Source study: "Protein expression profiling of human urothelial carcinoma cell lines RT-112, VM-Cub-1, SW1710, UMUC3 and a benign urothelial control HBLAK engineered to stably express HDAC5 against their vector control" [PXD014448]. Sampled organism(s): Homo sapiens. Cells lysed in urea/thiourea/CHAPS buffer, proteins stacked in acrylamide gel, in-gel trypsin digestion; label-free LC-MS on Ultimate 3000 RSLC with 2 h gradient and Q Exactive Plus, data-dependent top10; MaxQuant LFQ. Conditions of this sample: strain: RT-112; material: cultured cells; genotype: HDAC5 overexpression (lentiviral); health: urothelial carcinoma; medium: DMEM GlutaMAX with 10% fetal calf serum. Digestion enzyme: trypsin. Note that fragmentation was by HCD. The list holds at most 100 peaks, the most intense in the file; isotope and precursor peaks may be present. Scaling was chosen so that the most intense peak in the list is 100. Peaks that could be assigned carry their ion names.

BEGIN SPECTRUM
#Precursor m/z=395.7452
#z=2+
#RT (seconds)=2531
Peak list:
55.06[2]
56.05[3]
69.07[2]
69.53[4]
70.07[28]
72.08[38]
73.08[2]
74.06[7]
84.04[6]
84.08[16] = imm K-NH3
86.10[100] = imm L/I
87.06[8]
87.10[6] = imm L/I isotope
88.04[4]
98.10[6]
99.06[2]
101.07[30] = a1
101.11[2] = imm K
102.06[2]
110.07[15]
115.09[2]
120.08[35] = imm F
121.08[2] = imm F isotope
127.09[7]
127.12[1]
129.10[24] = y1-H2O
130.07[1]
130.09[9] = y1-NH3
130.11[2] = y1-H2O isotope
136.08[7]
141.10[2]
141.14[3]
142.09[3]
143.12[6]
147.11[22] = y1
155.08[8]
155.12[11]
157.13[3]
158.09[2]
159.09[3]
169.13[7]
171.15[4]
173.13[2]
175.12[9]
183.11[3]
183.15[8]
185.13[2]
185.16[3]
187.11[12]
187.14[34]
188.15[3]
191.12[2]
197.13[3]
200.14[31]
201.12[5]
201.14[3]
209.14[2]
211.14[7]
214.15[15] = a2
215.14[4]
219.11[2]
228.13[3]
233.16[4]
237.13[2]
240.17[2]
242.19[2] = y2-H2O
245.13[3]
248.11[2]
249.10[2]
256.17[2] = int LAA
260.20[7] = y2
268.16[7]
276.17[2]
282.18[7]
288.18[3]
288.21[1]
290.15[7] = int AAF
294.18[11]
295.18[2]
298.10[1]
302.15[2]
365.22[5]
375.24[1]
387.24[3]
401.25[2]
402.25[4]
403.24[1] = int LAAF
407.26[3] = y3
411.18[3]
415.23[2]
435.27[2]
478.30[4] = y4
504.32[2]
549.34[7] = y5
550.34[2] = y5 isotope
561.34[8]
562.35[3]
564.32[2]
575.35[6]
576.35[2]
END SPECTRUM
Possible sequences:
* [Carbamidomethyl]-ALAAFLK (moderate)
Neutral mass: 789.476 Da